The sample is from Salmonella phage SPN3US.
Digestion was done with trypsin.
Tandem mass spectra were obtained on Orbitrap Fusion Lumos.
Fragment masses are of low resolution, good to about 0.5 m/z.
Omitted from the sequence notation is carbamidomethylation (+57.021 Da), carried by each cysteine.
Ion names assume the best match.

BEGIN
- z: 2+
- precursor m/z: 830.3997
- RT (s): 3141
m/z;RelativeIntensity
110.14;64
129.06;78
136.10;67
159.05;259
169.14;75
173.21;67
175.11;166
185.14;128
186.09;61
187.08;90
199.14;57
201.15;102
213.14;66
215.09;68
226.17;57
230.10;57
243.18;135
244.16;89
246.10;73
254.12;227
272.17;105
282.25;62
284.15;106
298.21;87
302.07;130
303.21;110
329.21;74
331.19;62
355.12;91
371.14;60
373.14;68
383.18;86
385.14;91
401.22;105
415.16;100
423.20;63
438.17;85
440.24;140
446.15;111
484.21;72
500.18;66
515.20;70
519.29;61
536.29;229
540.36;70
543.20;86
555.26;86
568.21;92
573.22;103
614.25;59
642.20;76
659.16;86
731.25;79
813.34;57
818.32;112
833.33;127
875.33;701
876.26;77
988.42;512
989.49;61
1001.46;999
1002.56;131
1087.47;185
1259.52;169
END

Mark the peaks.
175.11 is y1, 246.10 is y2, 440.24 is y4, 568.21 is y5, 731.25 is y6, 818.32 is y7, 875.33 is y8, 438.17 is y8++, 988.42 is y9, 1087.47 is y10, 1259.52 is y12, 159.05 is b2, 272.17 is b3, 401.22 is b4, 573.22 is b6, 423.20 is y4-NH3, 254.12 is b3-H2O, 383.18 is b4-H2O, 555.26 is b6-H2O, 373.14 is a4, 110.14 is imm(H), 136.10 is imm(Y), 876.26 is y8 isotope, 989.49 is y9 isotope

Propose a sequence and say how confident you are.
ASLEGDVLGSYQHGAR (90%)

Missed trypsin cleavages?
There are none.